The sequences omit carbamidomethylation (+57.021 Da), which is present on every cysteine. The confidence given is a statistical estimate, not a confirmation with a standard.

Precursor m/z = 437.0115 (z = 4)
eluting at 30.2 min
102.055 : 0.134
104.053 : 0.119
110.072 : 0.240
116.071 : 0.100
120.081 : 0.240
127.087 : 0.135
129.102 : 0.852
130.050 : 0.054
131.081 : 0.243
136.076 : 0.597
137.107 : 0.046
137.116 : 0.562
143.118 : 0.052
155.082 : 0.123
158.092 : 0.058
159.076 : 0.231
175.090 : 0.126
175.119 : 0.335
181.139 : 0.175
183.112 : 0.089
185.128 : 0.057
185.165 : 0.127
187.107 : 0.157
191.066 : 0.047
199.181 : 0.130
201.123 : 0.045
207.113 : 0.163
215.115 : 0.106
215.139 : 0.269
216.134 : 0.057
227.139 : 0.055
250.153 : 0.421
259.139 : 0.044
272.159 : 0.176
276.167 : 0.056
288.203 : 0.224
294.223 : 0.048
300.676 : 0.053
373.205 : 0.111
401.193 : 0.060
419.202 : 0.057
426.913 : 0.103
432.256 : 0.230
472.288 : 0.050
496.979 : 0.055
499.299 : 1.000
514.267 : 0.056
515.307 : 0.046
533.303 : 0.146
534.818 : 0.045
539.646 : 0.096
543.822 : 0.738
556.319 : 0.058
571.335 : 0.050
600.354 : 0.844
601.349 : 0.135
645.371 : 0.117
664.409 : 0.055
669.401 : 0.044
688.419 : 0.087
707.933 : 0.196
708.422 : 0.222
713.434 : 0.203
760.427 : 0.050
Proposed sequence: KAMSKLGLRQVTGVTR
ID confidence: 99%
Could also be: n/a
Formula: C74H137N25O21S; Calculated monoisotopic mass: 1744.0142 Da; Precursor error: +1.6 ppm; Backbone bonds with an ion: 11 of 15; From protein: Nascent polypeptide-associated complex subunit alpha (NACA, Q13765); Residues the ladder does not order: A2-M3, L8-R9, Q10-V11, G13-V14
What each peak is:
- 175.12: y1
- 276.17: y2
- 432.26: y4
- 533.30: y5
- 760.43: y7
- 515.31: y9^2+
- 543.82: y10^2+
- 600.35: y11^2+
- 664.41: y12^2+
- 707.93: y13^2+
- 472.29: y13^3+
- 539.65: y15^3+
- 158.09: y1-NH3
- 259.14: y2-NH3
- 534.82: y10-H2O^2+
- 183.11: b2-NH3
- 104.05: immonium M

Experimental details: The sample analysed here came from Homo sapiens. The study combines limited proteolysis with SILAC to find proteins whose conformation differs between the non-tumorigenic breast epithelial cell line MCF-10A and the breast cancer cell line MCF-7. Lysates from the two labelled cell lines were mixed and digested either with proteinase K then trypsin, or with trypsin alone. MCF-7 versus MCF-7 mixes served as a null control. Experimental condition: strain: MCF-7; material: cell lysate; method: SILAC, Q Exactive; silac pair: MCF-7 vs MCF-7 control. Protein digestion was performed with trypsin. Fragmentation method: HCD.